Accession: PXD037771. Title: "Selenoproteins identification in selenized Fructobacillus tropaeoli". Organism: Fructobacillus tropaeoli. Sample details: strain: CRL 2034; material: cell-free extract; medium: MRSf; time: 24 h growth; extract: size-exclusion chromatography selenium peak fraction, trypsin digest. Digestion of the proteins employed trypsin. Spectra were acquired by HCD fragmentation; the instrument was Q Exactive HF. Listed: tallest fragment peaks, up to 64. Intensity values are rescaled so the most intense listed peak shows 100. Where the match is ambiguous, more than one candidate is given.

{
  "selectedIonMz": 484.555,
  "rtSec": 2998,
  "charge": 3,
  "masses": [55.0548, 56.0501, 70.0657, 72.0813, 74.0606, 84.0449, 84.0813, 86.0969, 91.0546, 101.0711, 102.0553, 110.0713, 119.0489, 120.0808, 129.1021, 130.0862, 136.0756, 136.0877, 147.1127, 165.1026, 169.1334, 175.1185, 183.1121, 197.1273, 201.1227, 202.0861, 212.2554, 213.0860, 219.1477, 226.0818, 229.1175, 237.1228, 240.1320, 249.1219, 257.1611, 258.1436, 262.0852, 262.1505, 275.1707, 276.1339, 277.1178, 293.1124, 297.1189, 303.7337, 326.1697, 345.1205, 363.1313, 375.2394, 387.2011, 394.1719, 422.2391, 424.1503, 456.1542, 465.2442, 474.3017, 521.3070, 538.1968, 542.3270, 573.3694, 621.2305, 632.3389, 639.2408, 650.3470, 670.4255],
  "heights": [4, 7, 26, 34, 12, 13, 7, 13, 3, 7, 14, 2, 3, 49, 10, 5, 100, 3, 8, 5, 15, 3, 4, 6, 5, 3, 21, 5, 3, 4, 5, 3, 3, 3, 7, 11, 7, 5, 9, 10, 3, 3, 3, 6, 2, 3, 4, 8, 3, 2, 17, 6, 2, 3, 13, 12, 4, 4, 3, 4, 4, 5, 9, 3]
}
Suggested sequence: FEM(ox)NTYEVFQK 99%
Mods: oxidation on M3; Calculated monoisotopic mass: 1450.6439 Da; Explained intensity: 67%; Backbone bonds with an ion: 9 of 10; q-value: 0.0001; Taxon: Fructobacillus tropaeoli; Residues the ladder does not order: F1-E2
Assigned peaks: imm. V 72.0813; y(1)(2+) 74.0606; imm. E-H2O 84.0449; imm. K-NH3 84.0813; imm. Q 101.0711; imm. E 102.0553; imm. F 120.0808; y(1)-H2O 129.1021; y(1)-NH3 130.0862; imm. Y 136.0756; y(1) 147.1127; int. EV-CO 201.1227; int. EV 229.1175; a(2) 249.1219; y(2)-H2O 257.1611; y(2)-NH3 258.1436; int. M(ox)N 262.0852; y(2) 275.1707; int. FQ 276.1339; b(2) 277.1178; int. YE 293.1124; int. M(ox)NT-H2O 345.1205; int. M(ox)NT 363.1313; y(3) 422.2391; b(3) 424.1503; y(4) 521.3070; b(4) 538.1968; b(5)-H2O 621.2305; y(5)-H2O 632.3389; b(5) 639.2408; y(5) 650.3470